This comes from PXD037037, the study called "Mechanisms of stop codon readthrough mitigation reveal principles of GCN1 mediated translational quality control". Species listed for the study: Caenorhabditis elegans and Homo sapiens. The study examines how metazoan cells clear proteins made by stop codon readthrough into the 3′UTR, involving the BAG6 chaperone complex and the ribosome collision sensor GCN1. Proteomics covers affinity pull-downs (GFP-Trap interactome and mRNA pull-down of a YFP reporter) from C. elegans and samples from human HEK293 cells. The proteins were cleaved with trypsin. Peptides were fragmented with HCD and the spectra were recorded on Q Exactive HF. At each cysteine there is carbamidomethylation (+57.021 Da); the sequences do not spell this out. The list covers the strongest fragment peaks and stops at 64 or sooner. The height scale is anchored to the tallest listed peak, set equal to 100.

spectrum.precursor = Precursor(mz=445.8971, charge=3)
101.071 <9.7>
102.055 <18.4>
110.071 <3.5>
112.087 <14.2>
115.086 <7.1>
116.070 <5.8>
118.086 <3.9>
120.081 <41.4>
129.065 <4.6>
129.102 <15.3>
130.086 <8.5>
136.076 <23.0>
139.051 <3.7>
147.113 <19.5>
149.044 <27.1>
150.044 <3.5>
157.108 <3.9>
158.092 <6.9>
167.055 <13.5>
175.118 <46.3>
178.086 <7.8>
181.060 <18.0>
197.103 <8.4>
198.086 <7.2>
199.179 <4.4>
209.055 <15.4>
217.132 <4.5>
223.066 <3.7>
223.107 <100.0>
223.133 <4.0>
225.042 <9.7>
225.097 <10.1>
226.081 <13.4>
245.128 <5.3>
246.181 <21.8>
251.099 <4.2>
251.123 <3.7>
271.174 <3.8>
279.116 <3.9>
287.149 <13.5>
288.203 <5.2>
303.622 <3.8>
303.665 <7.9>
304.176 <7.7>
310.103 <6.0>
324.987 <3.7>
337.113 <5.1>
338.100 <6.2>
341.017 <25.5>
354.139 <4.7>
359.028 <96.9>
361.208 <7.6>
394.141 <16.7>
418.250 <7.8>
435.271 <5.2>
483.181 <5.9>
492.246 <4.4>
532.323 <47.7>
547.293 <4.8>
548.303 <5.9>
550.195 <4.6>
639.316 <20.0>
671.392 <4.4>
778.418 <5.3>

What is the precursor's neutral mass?
It comes to 1334.669 Da, via (m/z − 1.00728) × 3.

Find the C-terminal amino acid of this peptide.
R = arginine.

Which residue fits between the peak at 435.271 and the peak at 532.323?
Observed 97.052, residue mass 97.053, matched to proline (P).

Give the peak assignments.
101.07 [a1] | 102.06 [imm(E)] | 112.09 [imm(R-NH3)] | 120.08 [imm(F)] | 157.11 [y1-H2O] | 158.09 [y1-NH3] | 175.12 [y1] | 225.10 [b2-H2O] | 226.08 [b2-NH3] | 271.17 [y2-NH3] | 288.20 [y2] | 354.14 [b3-H2O] | 418.25 [y6 2+] | 435.27 [y3] | 483.18 [b4-H2O] | 532.32 [y4] | 547.29 [y8 2+] | 671.39 [y5-NH3]

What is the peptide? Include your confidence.
QNEEFRPFIR
Confidence: 99%

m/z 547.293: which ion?
Ion y8 2+ is the peak at m/z 547.293: the last 8 residues (EEFRPFIR), charge 2+.

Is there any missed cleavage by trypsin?
There are none.

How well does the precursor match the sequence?
With a calculated m/z of 445.8983, the error comes to -2.7 ppm.

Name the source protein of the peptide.
Protein RER1 (RER1, O15258, Homo sapiens), residues 105 to 114.